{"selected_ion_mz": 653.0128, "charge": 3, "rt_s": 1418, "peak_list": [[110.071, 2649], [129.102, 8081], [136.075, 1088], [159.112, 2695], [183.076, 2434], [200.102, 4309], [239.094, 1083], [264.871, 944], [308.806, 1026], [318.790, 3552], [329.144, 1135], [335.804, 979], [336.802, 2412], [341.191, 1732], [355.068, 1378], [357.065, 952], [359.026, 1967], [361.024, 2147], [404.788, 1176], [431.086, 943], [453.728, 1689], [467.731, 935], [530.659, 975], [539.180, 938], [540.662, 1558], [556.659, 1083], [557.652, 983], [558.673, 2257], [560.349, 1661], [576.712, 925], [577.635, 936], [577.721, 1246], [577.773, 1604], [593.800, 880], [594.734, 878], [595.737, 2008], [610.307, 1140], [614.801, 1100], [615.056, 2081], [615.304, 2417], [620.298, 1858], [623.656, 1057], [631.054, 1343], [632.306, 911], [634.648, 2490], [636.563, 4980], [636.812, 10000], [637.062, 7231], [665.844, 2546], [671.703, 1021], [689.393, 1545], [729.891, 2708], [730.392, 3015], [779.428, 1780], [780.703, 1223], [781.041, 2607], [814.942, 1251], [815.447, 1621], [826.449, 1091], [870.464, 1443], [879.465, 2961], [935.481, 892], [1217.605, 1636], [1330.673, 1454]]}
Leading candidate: AQEAVKLYNNHEIRSGK
Match confidence: high, 99%
Other contenders: -
Modified residues: none
Precursor mass error: -0.6 ppm
Intensity explained: 35%
Bond coverage: 9 of 16
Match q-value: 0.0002
Taxon: Homo sapiens
Measured neutral mass: 1956.017 Da
Fragment matches:
m/z 129.102: y1-H2O
m/z 200.102: b2
m/z 730.392: y12++ M+1
m/z 879.465: y15++
m/z 729.891: y12++
m/z 110.071: imm H
m/z 665.844: y11++
m/z 183.076: b2-NH3
m/z 779.428: y13++
m/z 560.349: y5
m/z 1217.605: y10
m/z 815.447: y14++ M+1
m/z 689.393: y6
m/z 1330.673: y11
m/z 870.464: y15-H2O++
m/z 814.942: y14++
m/z 329.144: b3
m/z 826.449: y7
m/z 136.075: imm Y

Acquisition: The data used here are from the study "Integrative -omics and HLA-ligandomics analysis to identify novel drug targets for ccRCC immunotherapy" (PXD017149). Species: Homo sapiens. Recorded for this sample: material: tumor tissue; clinical group: clear cell renal cell carcinoma; extract: HLA class II peptides (Tü39 and L243 immunoprecipitation). A protease was not used on the sample before the peptides were measured. Data were collected with HCD fragmentation on LTQ Orbitrap.